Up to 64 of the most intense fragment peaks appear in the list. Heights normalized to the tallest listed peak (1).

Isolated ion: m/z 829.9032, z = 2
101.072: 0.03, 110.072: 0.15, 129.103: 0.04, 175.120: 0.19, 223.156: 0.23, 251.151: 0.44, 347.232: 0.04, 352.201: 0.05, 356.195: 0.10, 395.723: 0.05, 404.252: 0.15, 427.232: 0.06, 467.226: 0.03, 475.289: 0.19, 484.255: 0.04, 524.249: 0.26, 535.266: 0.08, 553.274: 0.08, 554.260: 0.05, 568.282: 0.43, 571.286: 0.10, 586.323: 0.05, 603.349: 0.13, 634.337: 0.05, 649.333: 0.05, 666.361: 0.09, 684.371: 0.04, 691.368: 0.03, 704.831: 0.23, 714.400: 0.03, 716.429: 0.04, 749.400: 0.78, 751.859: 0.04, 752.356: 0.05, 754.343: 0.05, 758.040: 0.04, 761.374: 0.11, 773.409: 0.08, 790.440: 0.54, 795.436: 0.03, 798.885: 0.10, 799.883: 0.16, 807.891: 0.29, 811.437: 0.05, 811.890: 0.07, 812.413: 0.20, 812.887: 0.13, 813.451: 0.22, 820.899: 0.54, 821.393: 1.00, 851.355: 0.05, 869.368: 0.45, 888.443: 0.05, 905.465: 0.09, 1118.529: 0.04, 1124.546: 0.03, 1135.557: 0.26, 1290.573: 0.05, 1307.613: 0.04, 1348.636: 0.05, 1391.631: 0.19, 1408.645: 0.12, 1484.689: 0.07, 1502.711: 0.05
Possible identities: {"HLTGDTEDVRQTMR": "99%"}
Modifications: none | Chemical formula: C66H111N23O25S | Error: +4.6 ppm | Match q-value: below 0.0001 | Organism: Nitratidesulfovibrio vulgaris | Precursor neutral mass: 1657.792 Da
Fragment assignments: 101.072 is Q immonium | 110.072 is H immonium | 175.120 is y1 | 223.156 is a2 | 251.151 is b2 | 352.201 is b3 | 524.249 is b5 | 535.266 is y4 | 554.260 is b10-NH3++ | 568.282 is y9++ | 691.368 is y5 | 704.831 is y12++ | 754.343 is b7 | 761.374 is y13++ | 773.409 is y6-NH3 | 790.440 is y6 | 820.899 is p-H2O++ | 821.393 is p-NH3++ | 851.355 is b8-H2O | 869.368 is b8 | 888.443 is y7-NH3 | 905.465 is y7 | 1118.529 is y9-NH3 | 1124.546 is b10 | 1135.557 is y9 | 1290.573 is y11-NH3 | 1307.613 is y11 | 1391.631 is y12-NH3 | 1408.645 is y12 | 1484.689 is b13

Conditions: The study's record names Nitratidesulfovibrio vulgaris str. Hildenborough and Methanococcus maripaludis S2. Sample details: material: whole cells; medium: CCMA medium, anaerobic, 37 °C; time: stationary phase. The peptides result from digestion with trypsin. Instrument used: Orbitrap Exploris 480. Fragmentation used: HCD.